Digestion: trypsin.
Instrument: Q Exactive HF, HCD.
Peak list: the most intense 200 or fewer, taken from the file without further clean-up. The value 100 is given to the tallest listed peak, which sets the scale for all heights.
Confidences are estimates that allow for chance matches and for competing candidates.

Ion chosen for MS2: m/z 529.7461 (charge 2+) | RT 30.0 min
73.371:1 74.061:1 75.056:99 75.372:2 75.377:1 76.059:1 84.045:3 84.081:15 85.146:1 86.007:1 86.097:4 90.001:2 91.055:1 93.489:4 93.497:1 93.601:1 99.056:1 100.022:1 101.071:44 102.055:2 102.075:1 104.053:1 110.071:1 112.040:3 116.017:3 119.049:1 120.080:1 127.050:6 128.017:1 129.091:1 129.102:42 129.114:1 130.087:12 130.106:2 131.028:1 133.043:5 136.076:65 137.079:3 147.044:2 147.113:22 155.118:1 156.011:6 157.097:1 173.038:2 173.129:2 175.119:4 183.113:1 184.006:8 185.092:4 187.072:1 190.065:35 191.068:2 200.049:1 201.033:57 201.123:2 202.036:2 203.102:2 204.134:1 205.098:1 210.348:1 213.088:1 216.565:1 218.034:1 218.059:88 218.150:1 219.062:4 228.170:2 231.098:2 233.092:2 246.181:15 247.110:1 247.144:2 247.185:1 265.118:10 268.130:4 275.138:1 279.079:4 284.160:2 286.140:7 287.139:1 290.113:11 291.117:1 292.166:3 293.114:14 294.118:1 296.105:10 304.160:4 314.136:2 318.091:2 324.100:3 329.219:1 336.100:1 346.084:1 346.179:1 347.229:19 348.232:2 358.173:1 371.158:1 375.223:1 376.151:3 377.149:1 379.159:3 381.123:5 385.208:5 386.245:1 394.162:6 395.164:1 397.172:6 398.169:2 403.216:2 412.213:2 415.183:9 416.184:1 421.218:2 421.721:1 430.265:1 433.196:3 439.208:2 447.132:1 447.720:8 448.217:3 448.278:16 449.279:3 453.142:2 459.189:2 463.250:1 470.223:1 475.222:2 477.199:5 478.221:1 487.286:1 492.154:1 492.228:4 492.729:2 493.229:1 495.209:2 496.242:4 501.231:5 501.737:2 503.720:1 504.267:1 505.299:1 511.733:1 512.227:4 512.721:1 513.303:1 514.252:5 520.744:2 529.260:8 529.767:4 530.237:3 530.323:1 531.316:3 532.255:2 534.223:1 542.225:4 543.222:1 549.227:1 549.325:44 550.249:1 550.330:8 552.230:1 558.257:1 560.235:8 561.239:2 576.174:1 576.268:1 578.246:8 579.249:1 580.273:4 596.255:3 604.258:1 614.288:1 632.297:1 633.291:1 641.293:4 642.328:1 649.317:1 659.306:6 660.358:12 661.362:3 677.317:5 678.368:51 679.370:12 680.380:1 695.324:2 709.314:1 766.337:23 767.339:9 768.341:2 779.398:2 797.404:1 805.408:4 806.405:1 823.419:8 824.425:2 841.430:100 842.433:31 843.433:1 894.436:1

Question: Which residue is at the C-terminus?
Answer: Lysine, i.e. K.

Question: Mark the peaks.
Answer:
147.113  y1
246.181  y2
347.229  y3
448.278  y4
549.325  y5
678.368  y6
841.430  y7
421.218  y7^2
501.231  y8^2
218.059  b2
381.123  b3
129.102  y1-H2O
130.087  y1-NH3
228.170  y2-H2O
329.219  y3-H2O
430.265  y4-H2O
660.358  y6-H2O
823.419  y7-H2O
412.213  y7-H2O^2
492.228  y8-H2O^2
200.049  b2-H2O
492.154  b4-H2O
190.065  a2
520.744  prec-H2O^2
173.129  int TV-CO
183.113  int TV-H2O
185.092  int TT-H2O
201.123  int TV
203.102  int TT
213.088  int ET-H2O
231.098  int ET
265.118  int YE-CO
293.114  int YE
296.105  int C[Carbamidomethyl]Y-CO
324.100  int C[Carbamidomethyl]Y
376.151  int YET-H2O
394.162  int YET
403.216  int TTTV
433.196  int ETTT
453.142  int C[Carbamidomethyl]YE
495.209  int YETT
74.061  imm. T
84.045  imm. E-H2O
84.081  imm. K-NH3
102.055  imm. E
133.043  imm. C(cam)
136.076  imm. Y
130.106  y1-H2O isotope
137.079  imm. Y isotope
191.068  a2 isotope
219.062  b2 isotope
247.185  y2 isotope
294.118  int YE isotope
348.232  y3 isotope
395.164  int YET isotope
421.721  y7^2 isotope
449.279  y4 isotope
492.729  y8-H2O^2 isotope
493.229  y8-H2O^2 2nd isotope
501.737  y8^2 isotope
550.330  y5 isotope
661.362  y6-H2O isotope
679.370  y6 isotope
824.425  y7-H2O isotope
842.433  y7 isotope
843.433  y7 2nd isotope

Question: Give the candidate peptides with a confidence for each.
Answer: GC[Carbamidomethyl]YETTTVK
Conf.: confident, 99%
Runners-up: none found

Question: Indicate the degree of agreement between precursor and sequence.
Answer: The deviation from the calculated m/z of 529.7448 is +2.5 ppm.

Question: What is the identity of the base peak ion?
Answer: m/z 841.430 represents y7, namely the last 7 residues (YETTTVK), charge 1+.

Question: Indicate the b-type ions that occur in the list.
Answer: b2 and b3.